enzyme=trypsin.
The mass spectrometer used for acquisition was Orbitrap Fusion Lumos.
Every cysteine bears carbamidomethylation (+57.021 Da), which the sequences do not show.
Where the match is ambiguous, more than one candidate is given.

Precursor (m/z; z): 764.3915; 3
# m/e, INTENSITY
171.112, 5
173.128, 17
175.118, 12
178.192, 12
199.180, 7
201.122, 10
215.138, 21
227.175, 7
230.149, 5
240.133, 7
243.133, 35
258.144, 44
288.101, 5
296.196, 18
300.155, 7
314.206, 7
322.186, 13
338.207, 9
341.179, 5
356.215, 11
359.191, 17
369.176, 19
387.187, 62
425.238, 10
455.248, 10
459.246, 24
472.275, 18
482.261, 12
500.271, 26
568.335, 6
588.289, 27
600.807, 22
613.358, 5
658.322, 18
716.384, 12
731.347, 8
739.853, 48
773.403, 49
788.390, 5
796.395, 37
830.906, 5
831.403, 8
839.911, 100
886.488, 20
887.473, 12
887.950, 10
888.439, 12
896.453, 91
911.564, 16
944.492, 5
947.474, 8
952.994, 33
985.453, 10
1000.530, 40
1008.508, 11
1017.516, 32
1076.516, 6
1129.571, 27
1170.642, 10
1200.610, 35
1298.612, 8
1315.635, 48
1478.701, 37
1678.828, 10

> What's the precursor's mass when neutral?
The expression (m/z − 1.00728) × 3 evaluates to 2290.153 Da.

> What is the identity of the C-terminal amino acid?
Arginine [R].

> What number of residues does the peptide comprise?
The peptide is 20 residues long.

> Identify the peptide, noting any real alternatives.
{"SGIEILSLYDAENLGKEHFR": "99%"}

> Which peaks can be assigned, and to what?
175.12 = y1, 322.19 = y2, 459.25 = y3, 588.29 = y4, 716.38 = y5, 773.40 = y6, 886.49 = y7, 1000.53 = y8, 1129.57 = y9, 1200.61 = y10, 600.81 = y10(2+), 1315.64 = y11, 658.32 = y11(2+), 1478.70 = y12, 739.85 = y12(2+), 796.40 = y13(2+), 1678.83 = y14, 839.91 = y14(2+), 896.45 = y15(2+), 952.99 = y16(2+), 1017.52 = y17(2+), 258.14 = b3, 387.19 = b4, 500.27 = b5, 613.36 = b6, 1298.61 = y11-NH3, 731.35 = y12-NH3(2+), 830.91 = y14-H2O(2+), 831.40 = y14-NH3(2+), 1008.51 = y17-H2O(2+), 240.13 = b3-H2O, 369.18 = b4-H2O, 482.26 = b5-H2O, 230.15 = a3, 359.19 = a4, 472.28 = a5, 171.11 = int. GI, 173.13 = int. LS-CO, 199.18 = int. IL-CO, 201.12 = int. LS, 215.14 = int. IE-CO, 227.18 = int. IL, 243.13 = int. IE, 296.20 = int. ILS-H2O, 300.16 = int. GIE, 314.21 = int. ILS, 338.21 = int. IEI-H2O, 356.22 = int. IEI

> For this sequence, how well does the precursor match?
The theoretical m/z is 764.3937, which gives an error of -2.9 ppm.